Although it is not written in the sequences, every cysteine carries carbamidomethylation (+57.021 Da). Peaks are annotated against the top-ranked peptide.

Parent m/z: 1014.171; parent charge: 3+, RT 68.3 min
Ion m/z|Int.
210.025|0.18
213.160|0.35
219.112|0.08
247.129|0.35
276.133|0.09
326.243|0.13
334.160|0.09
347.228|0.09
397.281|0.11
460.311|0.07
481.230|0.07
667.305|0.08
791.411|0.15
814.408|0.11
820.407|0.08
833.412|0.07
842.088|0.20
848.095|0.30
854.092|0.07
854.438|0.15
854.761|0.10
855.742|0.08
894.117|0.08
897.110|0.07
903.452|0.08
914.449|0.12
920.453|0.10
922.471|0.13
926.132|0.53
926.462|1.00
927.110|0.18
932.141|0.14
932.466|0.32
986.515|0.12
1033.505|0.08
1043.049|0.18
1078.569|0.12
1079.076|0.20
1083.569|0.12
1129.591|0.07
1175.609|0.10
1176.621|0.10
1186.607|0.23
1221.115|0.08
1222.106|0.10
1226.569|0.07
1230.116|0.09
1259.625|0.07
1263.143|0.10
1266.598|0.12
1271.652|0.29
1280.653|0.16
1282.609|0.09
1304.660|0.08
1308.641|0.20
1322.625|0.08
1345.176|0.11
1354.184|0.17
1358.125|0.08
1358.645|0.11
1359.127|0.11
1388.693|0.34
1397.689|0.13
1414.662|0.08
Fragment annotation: y2+ (247.129), y3+ (334.160), y4+ (481.230), y22++ (1322.625), y23++ (1358.125), y24++ (1414.662), b2+ (213.160), b3+ (326.243), b4+ (397.281), b9+ (1083.569), b15++ (922.471), b16++ (986.515), b17++ (1043.049), b18++ (1078.569), b20++ (1186.607), b21++ (1230.116), b22++ (1280.653), b23++ (1354.184), b24++ (1397.689), b21-H2O++ (1221.115), b22-H2O++ (1271.652), b23-H2O++ (1345.176), b24-H2O++ (1388.693), b18++ isotope (1079.076)
Sequence: VLLALFCHEPCRPLHQLATDSTFSLD - confident
Matched intensity: 39%
Cleavages seen: 13 of 25
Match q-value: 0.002
Order taken from the database: V1-L2, L5-E9, P10-H15, T19-D20, L25-D26

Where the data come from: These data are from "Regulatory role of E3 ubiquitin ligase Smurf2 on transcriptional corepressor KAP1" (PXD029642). Taxonomy: Homo sapiens. Experimental condition: strain: HEK293T; material: cells; genotype: FLAG-KAP1 overexpression. Proteolysis: trypsin. Instrument = Q Exactive; fragmentation = HCD.